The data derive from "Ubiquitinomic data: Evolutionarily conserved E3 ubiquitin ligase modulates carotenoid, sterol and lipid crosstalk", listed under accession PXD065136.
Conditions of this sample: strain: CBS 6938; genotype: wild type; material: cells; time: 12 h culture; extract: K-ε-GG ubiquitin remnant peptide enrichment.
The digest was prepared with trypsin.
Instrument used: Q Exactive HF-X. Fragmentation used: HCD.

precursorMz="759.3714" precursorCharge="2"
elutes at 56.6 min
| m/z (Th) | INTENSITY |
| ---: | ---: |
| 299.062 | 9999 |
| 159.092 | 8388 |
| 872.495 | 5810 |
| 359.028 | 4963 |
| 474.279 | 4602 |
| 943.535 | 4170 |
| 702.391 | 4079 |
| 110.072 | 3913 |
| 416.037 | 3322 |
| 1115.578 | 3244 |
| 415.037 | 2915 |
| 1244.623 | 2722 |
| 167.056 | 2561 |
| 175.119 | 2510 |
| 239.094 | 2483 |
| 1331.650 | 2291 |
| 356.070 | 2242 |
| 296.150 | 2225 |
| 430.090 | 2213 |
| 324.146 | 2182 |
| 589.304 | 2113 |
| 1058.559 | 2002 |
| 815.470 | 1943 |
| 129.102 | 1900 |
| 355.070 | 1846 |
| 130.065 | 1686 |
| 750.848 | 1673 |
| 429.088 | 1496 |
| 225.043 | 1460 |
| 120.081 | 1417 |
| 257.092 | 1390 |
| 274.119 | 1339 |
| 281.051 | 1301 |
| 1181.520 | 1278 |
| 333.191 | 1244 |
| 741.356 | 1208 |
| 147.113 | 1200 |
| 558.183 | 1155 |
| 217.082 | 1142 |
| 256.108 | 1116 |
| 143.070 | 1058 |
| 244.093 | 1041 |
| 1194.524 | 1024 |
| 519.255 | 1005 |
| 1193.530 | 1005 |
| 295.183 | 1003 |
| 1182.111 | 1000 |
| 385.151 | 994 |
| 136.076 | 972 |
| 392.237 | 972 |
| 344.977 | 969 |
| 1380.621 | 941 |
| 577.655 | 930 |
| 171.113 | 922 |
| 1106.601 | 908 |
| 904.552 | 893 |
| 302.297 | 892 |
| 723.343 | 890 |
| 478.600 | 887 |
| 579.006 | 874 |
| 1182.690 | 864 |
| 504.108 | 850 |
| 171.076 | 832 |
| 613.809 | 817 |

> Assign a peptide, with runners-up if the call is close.
WSEGDAGLLDGK(gg)R
Confidence: 99%
Alternative assignments: none close

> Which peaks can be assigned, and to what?
imm W 159.092, y7+ 872.495, y3+ 474.279, y8+ 943.535, y5+ 702.391, y10+ 1115.578, y11+ 1244.623, y1+ 175.119, y12+ 1331.650, y4+ 589.304, y9+ 1058.559, y6+ 815.470, b2+ 274.119, b2-H2O+ 256.108, internal GDA 244.093, b3-H2O+ 385.151, y11-H2O++ 613.809

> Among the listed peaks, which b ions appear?
b2.